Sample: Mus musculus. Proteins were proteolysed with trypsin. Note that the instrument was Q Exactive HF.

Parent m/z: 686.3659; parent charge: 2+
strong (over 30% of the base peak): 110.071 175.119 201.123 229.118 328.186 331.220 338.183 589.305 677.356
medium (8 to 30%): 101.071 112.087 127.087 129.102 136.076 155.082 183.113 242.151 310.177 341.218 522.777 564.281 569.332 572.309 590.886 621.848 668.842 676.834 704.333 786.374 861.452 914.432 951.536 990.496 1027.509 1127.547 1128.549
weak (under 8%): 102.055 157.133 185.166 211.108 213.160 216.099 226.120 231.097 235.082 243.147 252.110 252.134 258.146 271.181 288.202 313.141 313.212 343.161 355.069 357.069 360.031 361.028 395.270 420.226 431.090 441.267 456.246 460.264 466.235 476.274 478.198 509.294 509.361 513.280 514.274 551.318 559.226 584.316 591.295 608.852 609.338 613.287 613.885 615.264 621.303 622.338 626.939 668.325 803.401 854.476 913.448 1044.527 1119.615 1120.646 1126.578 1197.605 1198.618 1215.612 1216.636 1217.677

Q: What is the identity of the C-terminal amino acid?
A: R, arginine.

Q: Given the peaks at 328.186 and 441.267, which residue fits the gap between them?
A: The gap amounts to 113.081; the matching residue is leucine or isoleucine (L/I) at residue mass 113.084.

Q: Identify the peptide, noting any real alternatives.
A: EVVLQVDEERR
Estimated confidence: 99%

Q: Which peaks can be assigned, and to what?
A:
- y(1) +R, 175.12
- y(2) +R, 331.22
- y(3) +E, 460.26
- y(4) +E, 589.31
- y(5) +D, 704.33
- y(6) +V, 803.40
- y(7)²⁺ +Q, 466.24
- y(8)²⁺ +L, 522.78
- y(9)²⁺ +V, 572.31
- y(10)²⁺ +V, 621.85
- b(2) +EV, 229.12
- b(3) +V, 328.19
- b(4) +L, 441.27
- b(5) +Q, 569.33
- b(10), 1197.61
- y(2)-H2O, 313.21
- y(6)-NH3, 786.37
- y(7)-H2O, 913.45
- y(7)-NH3, 914.43
- y(8)-NH3, 1027.51
- y(9)-NH3, 1126.58
- b(2)-H2O, 211.11
- b(3)-H2O, 310.18
- b(5)-H2O, 551.32
- a(1), 102.06
- a(2), 201.12
- parent-H2O²⁺, 677.36
- int VL-CO, 185.17
- int VL, 213.16
- int LQ, 242.15
- int VLQ, 341.22
- int QVD, 343.16
- int LQVD, 456.25
- Imm-Q, 101.07
- Imm-R-NH3, 112.09
- b(10) iso1, 1198.62

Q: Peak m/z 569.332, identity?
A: At m/z 569.332: b(5), corresponding to the first 5 residues (EVVLQ), charge 1+.

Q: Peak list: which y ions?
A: y1, y2, y3, y4, y5, y6, y7, y8, y9 and y10.

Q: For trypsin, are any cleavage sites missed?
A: Cleavage was missed after R10, for a total of 1.

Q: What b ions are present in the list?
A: b2, b3, b4, b5 and b10.